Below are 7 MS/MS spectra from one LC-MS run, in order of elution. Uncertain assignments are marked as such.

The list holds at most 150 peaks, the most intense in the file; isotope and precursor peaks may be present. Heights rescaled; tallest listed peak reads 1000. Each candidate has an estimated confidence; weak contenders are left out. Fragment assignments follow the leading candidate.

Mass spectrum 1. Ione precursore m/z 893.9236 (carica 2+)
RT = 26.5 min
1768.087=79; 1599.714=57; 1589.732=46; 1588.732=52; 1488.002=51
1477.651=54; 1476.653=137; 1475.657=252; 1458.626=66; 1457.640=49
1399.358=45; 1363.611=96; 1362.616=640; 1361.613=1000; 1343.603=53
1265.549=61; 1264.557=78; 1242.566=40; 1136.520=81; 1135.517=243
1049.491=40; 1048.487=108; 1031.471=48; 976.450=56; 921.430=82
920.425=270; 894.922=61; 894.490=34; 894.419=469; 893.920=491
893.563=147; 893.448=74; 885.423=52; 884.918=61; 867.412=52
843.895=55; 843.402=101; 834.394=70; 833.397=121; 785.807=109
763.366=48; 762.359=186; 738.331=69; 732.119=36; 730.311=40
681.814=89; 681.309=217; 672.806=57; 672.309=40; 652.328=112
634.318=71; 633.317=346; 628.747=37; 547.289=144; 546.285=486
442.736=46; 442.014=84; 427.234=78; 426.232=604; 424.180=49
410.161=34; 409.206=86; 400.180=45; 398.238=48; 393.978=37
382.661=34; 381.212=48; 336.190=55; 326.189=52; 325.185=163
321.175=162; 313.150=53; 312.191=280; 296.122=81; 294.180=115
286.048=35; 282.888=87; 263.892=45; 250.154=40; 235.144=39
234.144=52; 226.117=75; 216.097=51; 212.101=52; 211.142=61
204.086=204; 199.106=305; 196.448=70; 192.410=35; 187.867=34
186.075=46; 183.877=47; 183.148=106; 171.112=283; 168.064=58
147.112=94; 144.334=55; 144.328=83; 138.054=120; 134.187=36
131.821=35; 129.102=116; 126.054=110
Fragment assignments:
  129.102 y_1-H2O
  147.112 y_1
  171.112 a_2
  183.148 int(PI-CO)
  199.106 b_2
  211.142 int(PI)
  212.101 int(NP)
  216.097 int(SQ)
  226.117 int(PQ)
  234.144 y_2
  294.180 b_3-H2O
  312.191 b_3
  313.150 int(SPQ)
  321.175 y_3
  325.185 int(PIN)
  326.189 int(PIN) isotope
  398.238 a_4
  400.180 int(SPQS)
  409.206 b_4-NH3
  426.232 b_4
  427.234 b_4 isotope
  546.285 y_5
  547.289 y_5 isotope
  633.317 y_6
  634.318 y_6 isotope
  652.328 b_6
  672.309 y_13-H2O++
  672.806 y_13-H2O++ isotope
  681.309 y_13++
  681.814 y_13++ isotope
  738.331 y_14++
  762.359 y_7
  763.366 y_7 isotope
  833.397 y_8
  834.394 y_8 isotope
  843.402 y_16++
  867.412 b_8
  884.918 precursor-H2O++
  885.423 precursor-H2O++ isotope
  893.920 precursor++
  894.419 precursor++ isotope
  894.922 precursor++ 2nd isotope
  920.425 y_9
  921.430 y_9 isotope
  1048.487 y_10
  1049.491 y_10 isotope
  1135.517 y_11
  1136.520 y_11 isotope
  1264.557 y_12
  1343.603 y_13-H2O
  1361.613 y_13
  1362.616 y_13 isotope
  1363.611 y_13 2nd isotope
  1457.640 y_14-H2O
  1458.626 y_14-NH3
  1475.657 y_14
  1476.653 y_14 isotope
  1477.651 y_14 2nd isotope
  1588.732 y_15
  1589.732 y_15 isotope
Leading candidate: TPINPESQSAESPQSSK
Chance of being right: 99%
Molecular formula: C73H119N21O31
Calculated monoisotopic mass: 1785.8381 Da
Matched intensity: 79%
Taxon: Sparus aurata
Residues whose order the peaks leave open: P13-Q14

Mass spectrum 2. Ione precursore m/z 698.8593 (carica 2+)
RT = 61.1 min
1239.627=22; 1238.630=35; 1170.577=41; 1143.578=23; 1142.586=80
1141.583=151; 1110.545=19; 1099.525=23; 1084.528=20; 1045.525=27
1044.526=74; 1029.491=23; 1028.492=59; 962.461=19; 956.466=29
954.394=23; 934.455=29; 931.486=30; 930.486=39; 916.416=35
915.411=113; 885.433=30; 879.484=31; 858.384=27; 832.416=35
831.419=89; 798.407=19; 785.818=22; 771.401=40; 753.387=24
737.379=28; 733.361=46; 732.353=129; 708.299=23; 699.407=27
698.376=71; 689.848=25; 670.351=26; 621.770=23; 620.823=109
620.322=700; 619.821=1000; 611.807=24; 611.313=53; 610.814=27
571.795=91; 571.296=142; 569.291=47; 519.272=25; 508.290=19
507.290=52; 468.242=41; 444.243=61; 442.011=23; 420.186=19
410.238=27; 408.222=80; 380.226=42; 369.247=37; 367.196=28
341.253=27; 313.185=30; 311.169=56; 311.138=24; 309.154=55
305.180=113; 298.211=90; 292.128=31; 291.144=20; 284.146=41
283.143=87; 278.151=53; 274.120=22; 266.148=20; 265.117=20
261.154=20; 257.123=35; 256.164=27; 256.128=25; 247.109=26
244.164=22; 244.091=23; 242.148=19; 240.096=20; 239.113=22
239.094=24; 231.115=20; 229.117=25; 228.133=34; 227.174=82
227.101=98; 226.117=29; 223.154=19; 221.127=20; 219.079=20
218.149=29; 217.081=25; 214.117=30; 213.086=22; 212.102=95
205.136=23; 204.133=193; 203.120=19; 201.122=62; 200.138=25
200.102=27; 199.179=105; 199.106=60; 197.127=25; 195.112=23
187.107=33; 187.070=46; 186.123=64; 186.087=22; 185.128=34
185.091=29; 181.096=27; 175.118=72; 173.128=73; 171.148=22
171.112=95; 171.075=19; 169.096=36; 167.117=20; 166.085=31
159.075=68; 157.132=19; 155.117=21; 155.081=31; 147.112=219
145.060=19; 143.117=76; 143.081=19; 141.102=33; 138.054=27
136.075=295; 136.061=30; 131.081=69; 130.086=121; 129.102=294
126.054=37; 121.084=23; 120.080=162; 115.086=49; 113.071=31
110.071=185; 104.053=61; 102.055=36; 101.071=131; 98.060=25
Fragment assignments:
  129.102 y_1-H2O
  130.086 y_1-NH3
  131.081 a_2
  136.075 Imm-Y
  141.102 int(AP-CO)
  147.112 y_1
  159.075 b_2
  167.117 int(PP-CO)
  169.096 int(AP)
  186.123 y_2-H2O
  187.107 y_2-NH3
  195.112 int(PP)
  204.133 y_2
  205.136 y_2 isotope
  212.102 int(PN)
  214.117 int(NV)
  228.133 a_3
  256.128 b_3
  265.117 int(YT)
  266.148 int(APP)
  305.180 y_3
  309.154 int(PPN)
  311.169 int(PNV)
  313.185 int(NVV)
  408.222 int(PPNV)
  410.238 int(PNVV)
  468.242 y_4
  507.290 int(PPNVV)
  508.290 int(PPNVV) isotope
  569.291 y_5
  571.296 y_10++
  571.795 y_10++ isotope
  610.814 y_11-H2O++
  611.313 y_11-NH3++
  619.821 y_11++
  620.322 y_11++ isotope
  620.823 y_11++ 2nd isotope
  670.351 int(PPNVVY)
  689.848 precursor-H2O++
  732.353 y_6
  733.361 y_6 isotope
  831.419 y_7
  832.416 y_7 isotope
  930.486 y_8
  931.486 y_8 isotope
  1044.526 y_9
  1045.525 y_9 isotope
  1141.583 y_10
  1142.586 y_10 isotope
  1238.630 y_11
  1239.627 y_11 isotope
Leading candidate: SAPPNVVYTYTGK
Chance of being right: 99%
Molecular formula: C64H97N15O20
Calculated monoisotopic mass: 1395.7034 Da
Matched intensity: 57%
Taxon: Sparus aurata
Residues whose order the peaks leave open: S1-A2

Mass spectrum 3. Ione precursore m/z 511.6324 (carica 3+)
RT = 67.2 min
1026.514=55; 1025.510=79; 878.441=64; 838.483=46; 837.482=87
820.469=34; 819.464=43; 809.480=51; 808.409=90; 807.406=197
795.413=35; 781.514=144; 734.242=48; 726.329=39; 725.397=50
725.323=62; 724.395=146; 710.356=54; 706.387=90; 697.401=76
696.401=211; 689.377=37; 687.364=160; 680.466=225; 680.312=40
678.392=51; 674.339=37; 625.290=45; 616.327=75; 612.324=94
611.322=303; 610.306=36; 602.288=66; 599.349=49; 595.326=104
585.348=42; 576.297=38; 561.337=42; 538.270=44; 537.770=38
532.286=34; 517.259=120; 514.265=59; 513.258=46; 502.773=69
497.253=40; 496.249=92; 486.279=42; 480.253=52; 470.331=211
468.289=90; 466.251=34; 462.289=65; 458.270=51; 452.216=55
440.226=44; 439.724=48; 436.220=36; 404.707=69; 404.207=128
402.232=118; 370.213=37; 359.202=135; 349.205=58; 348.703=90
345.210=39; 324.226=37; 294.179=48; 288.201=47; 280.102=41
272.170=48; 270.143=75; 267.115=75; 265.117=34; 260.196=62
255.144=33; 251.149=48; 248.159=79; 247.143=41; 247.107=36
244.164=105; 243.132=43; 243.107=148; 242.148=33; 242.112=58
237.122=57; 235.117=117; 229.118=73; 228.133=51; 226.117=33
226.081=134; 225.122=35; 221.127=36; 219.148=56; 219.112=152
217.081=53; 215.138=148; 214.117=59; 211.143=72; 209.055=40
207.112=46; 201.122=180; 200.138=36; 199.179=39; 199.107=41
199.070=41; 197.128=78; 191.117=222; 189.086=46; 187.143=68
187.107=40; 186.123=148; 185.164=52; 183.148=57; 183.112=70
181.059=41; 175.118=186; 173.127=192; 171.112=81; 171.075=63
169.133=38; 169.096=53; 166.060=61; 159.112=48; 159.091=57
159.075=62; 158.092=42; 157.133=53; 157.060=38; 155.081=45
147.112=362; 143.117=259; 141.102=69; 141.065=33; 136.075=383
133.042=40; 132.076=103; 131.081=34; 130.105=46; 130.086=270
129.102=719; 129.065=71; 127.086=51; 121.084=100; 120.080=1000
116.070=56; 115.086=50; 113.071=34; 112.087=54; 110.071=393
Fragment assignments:
  110.071 Imm-H
  112.087 Imm-R-NH3
  116.070 y_2-NH3++
  129.102 y_1-H2O
  130.086 y_1-NH3
  130.105 y_1-H2O isotope
  147.112 y_1
  215.138 a_2
  225.122 b_2-H2O
  243.132 b_2
  248.159 y_2
  324.226 int(PLI)
  348.703 y_6++
  349.205 y_6++ isotope
  462.289 y_4
  496.249 b_4-H2O
  497.253 b_4-H2O isotope
  514.265 b_4
  599.349 y_5
  678.392 y_6-H2O
  696.401 y_6
  697.401 y_6 isotope
  706.387 b_6-H2O
  724.395 b_6
  725.397 b_6 isotope
  809.480 y_7
  819.464 b_7-H2O
  820.469 b_7-H2O isotope
  837.482 b_7
  838.483 b_7 isotope
Leading candidate: ELDRPLIPHTLTK
Chance of being right: 99%
Molecular formula: C69H117N19O20
Calculated monoisotopic mass: 1531.8722 Da
Matched intensity: 26%
Taxon: Sparus aurata
Residues whose order the peaks leave open: E1-L2, D3-R4, P5-L6, T10-L11

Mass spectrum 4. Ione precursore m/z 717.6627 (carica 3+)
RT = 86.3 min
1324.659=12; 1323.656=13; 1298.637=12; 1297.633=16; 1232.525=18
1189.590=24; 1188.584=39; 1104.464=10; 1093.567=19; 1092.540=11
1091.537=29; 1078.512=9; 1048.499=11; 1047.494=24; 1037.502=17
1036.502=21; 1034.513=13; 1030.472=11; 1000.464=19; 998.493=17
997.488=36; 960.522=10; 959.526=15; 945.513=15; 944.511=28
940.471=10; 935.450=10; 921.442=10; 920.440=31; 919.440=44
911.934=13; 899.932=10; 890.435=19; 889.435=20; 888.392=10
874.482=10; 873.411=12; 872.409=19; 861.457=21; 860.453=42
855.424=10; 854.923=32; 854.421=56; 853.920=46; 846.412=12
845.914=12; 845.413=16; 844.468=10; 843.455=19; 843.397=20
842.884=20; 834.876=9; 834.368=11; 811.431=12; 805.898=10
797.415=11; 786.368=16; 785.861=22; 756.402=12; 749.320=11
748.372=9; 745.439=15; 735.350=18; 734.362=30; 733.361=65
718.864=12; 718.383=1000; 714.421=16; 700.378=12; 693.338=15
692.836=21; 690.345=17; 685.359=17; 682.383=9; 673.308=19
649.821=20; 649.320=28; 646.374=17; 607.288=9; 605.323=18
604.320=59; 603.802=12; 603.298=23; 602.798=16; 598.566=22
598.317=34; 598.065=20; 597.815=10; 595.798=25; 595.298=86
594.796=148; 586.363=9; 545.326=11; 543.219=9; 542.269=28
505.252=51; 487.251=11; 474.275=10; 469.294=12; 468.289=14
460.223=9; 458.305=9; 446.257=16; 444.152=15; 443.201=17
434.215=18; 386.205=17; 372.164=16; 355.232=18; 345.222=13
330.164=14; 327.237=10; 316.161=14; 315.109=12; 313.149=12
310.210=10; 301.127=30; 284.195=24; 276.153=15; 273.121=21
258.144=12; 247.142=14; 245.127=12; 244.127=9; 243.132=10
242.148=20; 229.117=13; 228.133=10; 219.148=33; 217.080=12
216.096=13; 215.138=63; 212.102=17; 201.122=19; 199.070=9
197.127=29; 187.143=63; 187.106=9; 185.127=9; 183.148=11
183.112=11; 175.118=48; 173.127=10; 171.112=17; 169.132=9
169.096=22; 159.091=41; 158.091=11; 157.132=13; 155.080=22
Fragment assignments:
  158.091 y_1-NH3
  159.091 Imm-W
  175.118 y_1
  242.148 int(AAV)
  301.127 b_2
  372.164 b_3
  434.215 y_3
  443.201 b_4
  460.223 y_7++
  505.252 y_4
  542.269 b_5
  604.320 y_5
  605.323 y_5 isotope
  673.308 b_6
  733.361 y_6
  734.362 y_6 isotope
  888.392 b_8
  919.440 y_7
  920.440 y_7 isotope
  921.442 y_7 2nd isotope
  1030.472 y_8-NH3
  1047.494 y_8
  1048.499 y_8 isotope
  1104.464 b_10
  1232.525 b_11
Leading candidate: YHAAVMTNSEQWEVAC(+57.02)VR
Chance of being right: 99%
Molecular formula: C92H139N27O29S2
Calculated monoisotopic mass: 2149.9673 Da
Matched intensity: 16%
Taxon: Sparus aurata
Residues whose order the peaks leave open: Y1-H2, T7-N8, S9-E10, C16-V17

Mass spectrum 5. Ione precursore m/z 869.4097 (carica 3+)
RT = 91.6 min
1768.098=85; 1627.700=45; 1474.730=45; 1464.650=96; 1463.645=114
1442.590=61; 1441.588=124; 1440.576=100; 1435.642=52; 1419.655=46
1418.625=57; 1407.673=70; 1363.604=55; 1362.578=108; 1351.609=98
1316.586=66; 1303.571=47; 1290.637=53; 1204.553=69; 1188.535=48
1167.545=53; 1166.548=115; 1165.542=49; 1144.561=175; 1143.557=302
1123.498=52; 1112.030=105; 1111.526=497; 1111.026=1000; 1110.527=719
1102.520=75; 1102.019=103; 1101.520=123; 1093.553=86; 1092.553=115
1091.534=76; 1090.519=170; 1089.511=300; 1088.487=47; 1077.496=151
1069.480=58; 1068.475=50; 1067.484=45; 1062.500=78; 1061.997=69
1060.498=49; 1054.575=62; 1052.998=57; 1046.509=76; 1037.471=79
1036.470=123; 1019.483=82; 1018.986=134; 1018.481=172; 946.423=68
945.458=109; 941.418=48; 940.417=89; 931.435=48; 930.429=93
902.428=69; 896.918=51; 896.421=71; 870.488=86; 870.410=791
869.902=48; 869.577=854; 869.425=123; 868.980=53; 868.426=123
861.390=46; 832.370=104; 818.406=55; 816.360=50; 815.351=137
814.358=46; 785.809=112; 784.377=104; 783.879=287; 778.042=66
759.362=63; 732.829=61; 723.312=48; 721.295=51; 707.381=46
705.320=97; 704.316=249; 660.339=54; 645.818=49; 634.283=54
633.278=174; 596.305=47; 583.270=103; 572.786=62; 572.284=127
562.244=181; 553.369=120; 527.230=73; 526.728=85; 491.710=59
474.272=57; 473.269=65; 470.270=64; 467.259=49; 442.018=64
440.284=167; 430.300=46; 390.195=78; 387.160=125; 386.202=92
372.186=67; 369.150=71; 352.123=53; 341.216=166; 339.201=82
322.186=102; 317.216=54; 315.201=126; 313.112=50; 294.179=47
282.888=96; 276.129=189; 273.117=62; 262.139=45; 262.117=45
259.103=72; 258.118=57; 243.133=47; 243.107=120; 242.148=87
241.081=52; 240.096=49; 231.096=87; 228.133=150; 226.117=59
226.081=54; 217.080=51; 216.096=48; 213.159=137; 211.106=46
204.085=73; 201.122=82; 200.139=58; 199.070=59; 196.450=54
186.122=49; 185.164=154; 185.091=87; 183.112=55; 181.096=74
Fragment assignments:
  259.103 b_3
  262.139 y_2
  369.150 b_4-H2O
  372.186 y_3-H2O
  387.160 b_4
  390.195 y_3
  562.244 y_5
  572.284 y_11++
  572.786 y_11++ isotope
  633.278 y_6
  634.283 y_6 isotope
  645.818 y_12++
  704.316 y_7
  705.320 y_7 isotope
  723.312 b_13-H2O++
  814.358 y_8-H2O
  815.351 y_8-NH3
  816.360 y_8-NH3 isotope
  832.370 y_8
  896.421 y_16++
  896.918 y_16++ isotope
  945.458 y_9
  1018.481 y_18++
  1018.986 y_18++ isotope
  1019.483 y_18++ 2nd isotope
  1046.509 y_10
  1052.998 y_19-H2O++
  1061.997 y_19++
  1062.500 y_19++ isotope
  1101.520 y_20-H2O++
  1102.019 y_20-H2O++ isotope
  1102.520 y_20-H2O++ 2nd isotope
  1110.527 y_20++
  1111.026 y_20++ isotope
  1111.526 y_20++ 2nd isotope
  1112.030 y_20++ 3rd isotope
  1143.557 y_11
  1144.561 y_11 isotope
  1165.542 y_21-H2O++
  1290.637 y_12
  1316.586 b_12
  1419.655 y_13
  1435.642 a_13
  1463.645 b_13
  1464.650 b_13 isotope
Leading candidate: GSNQPSPFSREEFPTLQAAGDQDK
Chance of being right: 99%
Molecular formula: C111H168N32O41
Calculated monoisotopic mass: 2605.2045 Da
Matched intensity: 39%
Taxon: Sparus aurata
Residues whose order the peaks leave open: G1-N3, P7-F8, S9-E11, G20-D21, D23-K24

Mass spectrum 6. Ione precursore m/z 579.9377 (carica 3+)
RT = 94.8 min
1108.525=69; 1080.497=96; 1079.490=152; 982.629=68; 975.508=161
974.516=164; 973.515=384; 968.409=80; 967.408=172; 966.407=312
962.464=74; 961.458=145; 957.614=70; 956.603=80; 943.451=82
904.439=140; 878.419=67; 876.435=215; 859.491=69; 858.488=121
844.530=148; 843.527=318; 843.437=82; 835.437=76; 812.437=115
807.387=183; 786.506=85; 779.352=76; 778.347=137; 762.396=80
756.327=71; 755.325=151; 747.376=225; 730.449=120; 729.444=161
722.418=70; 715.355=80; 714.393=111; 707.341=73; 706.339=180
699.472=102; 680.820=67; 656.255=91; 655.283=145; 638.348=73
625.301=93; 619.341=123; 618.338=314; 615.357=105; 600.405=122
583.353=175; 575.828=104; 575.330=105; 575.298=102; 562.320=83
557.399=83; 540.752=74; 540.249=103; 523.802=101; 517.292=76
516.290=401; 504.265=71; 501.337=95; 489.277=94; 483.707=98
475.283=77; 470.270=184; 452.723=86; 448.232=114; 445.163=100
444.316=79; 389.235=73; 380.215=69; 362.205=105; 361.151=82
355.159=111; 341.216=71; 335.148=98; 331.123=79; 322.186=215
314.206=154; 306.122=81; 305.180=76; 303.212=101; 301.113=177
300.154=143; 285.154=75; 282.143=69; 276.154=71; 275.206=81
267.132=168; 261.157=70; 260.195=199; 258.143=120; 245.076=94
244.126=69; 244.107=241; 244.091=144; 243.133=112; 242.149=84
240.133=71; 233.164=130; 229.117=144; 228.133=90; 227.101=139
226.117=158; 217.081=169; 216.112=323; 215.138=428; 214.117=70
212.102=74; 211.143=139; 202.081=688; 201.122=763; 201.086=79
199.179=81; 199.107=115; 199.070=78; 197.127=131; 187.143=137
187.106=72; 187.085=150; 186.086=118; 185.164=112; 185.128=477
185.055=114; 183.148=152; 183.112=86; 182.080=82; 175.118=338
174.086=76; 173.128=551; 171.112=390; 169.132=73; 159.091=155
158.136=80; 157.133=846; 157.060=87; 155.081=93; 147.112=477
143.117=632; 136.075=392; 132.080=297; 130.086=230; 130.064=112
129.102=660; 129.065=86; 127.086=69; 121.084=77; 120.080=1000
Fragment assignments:
  120.080 Imm-F
  121.084 Imm-F isotope
  129.102 y_1-H2O
  130.086 y_1-NH3
  143.117 a_2
  147.112 y_1
  171.112 b_2
  258.143 y_2-H2O
  276.154 y_2
  285.154 b_3
  355.159 b_4-NH3
  389.235 y_3
  452.723 y_8++
  504.265 y_4
  575.298 y_5
  706.339 y_6
  707.341 y_6 isotope
  807.387 y_7
  904.439 y_8
  943.451 y_9-H2O
  961.458 y_9
  962.464 y_9 isotope
  1108.525 y_10
Leading candidate: AVNSEEFGPTMADLEK
Chance of being right: 90%
Molecular formula: C74H116N18O28S
Calculated monoisotopic mass: 1736.7927 Da
Matched intensity: 21%
Taxon: Sparus aurata
Residues whose order the peaks leave open: A1-V2, S4-E6

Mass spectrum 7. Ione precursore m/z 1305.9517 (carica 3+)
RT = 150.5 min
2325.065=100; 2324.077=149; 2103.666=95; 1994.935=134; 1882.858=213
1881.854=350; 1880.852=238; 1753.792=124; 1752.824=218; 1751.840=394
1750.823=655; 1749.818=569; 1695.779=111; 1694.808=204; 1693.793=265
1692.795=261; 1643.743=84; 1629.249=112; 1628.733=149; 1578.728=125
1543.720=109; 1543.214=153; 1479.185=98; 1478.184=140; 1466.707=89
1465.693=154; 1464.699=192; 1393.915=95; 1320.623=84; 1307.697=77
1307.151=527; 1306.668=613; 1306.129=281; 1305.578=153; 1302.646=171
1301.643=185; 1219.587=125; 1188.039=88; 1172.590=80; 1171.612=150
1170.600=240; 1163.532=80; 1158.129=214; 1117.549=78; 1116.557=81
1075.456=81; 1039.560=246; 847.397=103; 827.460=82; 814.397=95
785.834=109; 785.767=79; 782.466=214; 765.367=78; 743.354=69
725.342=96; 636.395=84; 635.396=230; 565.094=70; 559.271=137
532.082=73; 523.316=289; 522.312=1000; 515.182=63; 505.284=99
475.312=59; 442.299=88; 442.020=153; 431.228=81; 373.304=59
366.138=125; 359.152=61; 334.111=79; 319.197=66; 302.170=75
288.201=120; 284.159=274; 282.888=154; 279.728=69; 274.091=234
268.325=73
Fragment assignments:
  284.159 b_3-H2O
  288.201 y_2
  302.170 b_3
  359.152 int(TQE)
  505.284 y_4-NH3
  522.312 y_4
  523.316 y_4 isotope
  635.396 y_5
  636.395 y_5 isotope
  782.466 y_6
  1039.560 y_8
Leading candidate: STLQNTTTEGMQTTLNTNLM(+15.99)GPMYMTQEFLPHLR
Chance of being right: 20%
Close rivals: STLQNTTTEGMQTTLNTNLMGPMYM(+15.99)TQEFLPHLR (15%); STLQNTTTEGMQTTLNTNLMGPM(+15.99)YMTQEFLPHLR (15%); STLQNTTTEGM(+15.99)QTTLNTNLMGPMYMTQEFLPHLR (10%)
The fragments leave the site open.

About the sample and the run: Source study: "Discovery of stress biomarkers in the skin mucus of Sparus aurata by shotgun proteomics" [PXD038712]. The sample was prepared from Sparus aurata. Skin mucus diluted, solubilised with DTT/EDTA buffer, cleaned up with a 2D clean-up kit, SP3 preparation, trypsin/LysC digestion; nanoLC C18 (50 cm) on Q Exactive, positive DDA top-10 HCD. Digestion of the proteins employed trypsin. What were the spectra measured on? Q Exactive.